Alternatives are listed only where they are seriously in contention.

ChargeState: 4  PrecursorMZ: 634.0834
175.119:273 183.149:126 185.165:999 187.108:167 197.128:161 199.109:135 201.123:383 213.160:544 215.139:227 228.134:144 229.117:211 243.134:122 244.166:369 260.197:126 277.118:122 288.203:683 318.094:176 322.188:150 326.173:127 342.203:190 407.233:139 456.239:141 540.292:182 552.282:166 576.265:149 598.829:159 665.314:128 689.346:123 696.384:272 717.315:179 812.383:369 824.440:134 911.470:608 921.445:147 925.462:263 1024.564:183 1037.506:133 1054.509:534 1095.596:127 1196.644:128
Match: TAIAHLQTASDDITAISQGVHDIR
Confidence: 90%
Mods: none | Share of listed intensity explained: 33% | Bonds covered: 9 of 23 | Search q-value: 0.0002 | Protein match: Exocyst complex component 3 (sec-6, Q19262) | Position in protein: 57-80 | Taxon: Caenorhabditis elegans | Measured neutral mass: 2532.304 Da | Order not fixed by the main ion series: T1-I13, G19-V20, H21-D22
Peak labels:
* 175.119 = y1
* 288.203 = y2
* 540.292 = y4
* 696.384 = y6
* 824.440 = y7
* 911.470 = y8
* 456.239 = y8²⁺
* 1024.564 = y9
* 1095.596 = y10
* 1196.644 = y11
* 598.829 = y11²⁺
* 318.094 = internal SDD
* 322.188 = internal IAH

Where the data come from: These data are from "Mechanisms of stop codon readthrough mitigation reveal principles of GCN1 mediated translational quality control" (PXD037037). Species in the dataset: Caenorhabditis elegans and Homo sapiens. The study examines how metazoan cells clear proteins made by stop codon readthrough into the 3′UTR, involving the BAG6 chaperone complex and the ribosome collision sensor GCN1. Proteomics covers affinity pull-downs (GFP-Trap interactome and mRNA pull-down of a YFP reporter) from C. elegans and samples from human HEK293 cells. Digestion enzyme: trypsin. Instrument used: Q Exactive HF. Fragmentation used: HCD.